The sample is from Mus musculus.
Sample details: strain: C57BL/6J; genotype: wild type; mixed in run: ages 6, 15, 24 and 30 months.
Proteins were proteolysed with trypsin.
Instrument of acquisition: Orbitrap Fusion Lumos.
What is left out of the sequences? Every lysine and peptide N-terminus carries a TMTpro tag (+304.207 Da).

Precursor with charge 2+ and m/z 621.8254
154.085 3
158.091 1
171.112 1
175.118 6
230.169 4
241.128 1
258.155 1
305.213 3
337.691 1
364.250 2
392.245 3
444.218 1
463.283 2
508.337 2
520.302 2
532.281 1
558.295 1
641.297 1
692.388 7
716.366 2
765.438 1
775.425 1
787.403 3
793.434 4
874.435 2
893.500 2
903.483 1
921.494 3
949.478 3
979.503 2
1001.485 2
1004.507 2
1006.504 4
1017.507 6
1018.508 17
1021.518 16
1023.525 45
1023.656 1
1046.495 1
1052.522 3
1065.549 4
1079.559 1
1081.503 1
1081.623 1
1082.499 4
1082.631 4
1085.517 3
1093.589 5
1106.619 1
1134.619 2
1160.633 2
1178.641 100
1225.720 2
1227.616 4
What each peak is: {"158.09": "y1-NH3", "175.12": "y1", "258.16": "y2-CH4SO", "305.21": "whole tag", "364.25": "a1", "392.25": "b1", "463.28": "b2", "520.30": "b3", "558.30": "y5-CH4SO", "692.39": "b5", "716.37": "y7-CH4SO", "765.44": "a6", "775.43": "b6-H2O", "787.40": "y8-CH4SO", "793.43": "b6", "893.50": "a7", "903.48": "b7-H2O", "921.49": "b7"}
Proposed sequence: SAGTATQM[Oxidation]R
Match probability: 90%
Other contenders: nothing close
PTMs: oxidation on M8
Elemental formula: C43[13C]7H88N14[15N]2O18S
Cleavages seen: 7 of 8
From protein: Bcl2-associated agonist of cell death (Bad, Q61337)
Location: 170-178
Neutral mass: 1241.636 Da